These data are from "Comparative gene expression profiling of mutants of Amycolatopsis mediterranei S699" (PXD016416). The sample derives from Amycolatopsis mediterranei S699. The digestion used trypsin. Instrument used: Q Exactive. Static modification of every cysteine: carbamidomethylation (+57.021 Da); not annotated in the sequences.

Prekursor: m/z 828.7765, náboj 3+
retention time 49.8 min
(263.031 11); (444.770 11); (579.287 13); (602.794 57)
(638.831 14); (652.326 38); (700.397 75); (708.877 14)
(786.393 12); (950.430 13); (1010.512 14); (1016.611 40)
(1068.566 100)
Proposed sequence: AAEGHIFNLGHGVLPGVDPDVLTR
Certainty: 0.90
Modifications: none; Precursor error: +6.3 ppm; Intensity explained: 75%; Taxon: Amycolatopsis mediterranei; Residues whose order the peaks leave open: A1-I6, F7-G10, H11-G12, P15-D18, P19-R24
Peak assignments:
700.397,y6
1068.566,y10
579.287,b6
1010.512,b10
602.794,b12(2+)
652.326,b13(2+)
708.877,b14(2+)